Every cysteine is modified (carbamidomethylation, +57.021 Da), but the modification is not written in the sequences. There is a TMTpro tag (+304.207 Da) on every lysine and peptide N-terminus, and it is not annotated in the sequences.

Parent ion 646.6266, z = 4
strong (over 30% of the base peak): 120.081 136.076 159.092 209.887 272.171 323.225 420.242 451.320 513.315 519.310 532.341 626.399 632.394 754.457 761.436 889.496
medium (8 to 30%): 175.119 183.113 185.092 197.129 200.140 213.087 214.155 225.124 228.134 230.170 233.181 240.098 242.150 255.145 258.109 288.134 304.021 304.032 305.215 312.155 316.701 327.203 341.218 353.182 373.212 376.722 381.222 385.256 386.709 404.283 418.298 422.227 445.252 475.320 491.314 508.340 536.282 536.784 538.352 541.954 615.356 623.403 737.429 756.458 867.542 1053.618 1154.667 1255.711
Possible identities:
1) DVIEQLNLVTTWLQLQIPR [confident]
Modified residues: only the fixed ones
Chemical formula: C112[13C]7H196N28[15N]2O33
Explained intensity: 57%
Bond coverage: 15 of 18
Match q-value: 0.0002
Observed mass: 2582.477 Da
Order not fixed by the main ion series: L6-V9
Peak assignments:
159.092 immonium W
175.119 y1
200.140 internal LN-CO
214.155 internal QL-CO
228.134 internal LN
240.098 internal EQ-H2O
242.150 internal QL
255.145 y2-NH3
258.109 internal EQ
272.171 y2
288.134 internal TW
305.215 cleaved tag
327.203 internal NLV
341.218 internal LNL
385.256 y3
420.242 b1
491.314 a2
513.315 y4
519.310 b2
626.399 y5
632.394 b3
737.429 y6-NH3
754.457 y6
761.436 b4
867.542 y7
889.496 b5
1053.618 y8
1154.667 y9
1255.711 y10

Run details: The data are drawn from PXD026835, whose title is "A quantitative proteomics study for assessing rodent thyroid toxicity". Taxon: Rattus norvegicus. Sample details: strain: Wistar (RjHan:WI), male; material: liver; fraction: 1. Proteins were cut into peptides with trypsin. The measurements used Q Exactive HF as the mass spectrometer and HCD for fragmentation.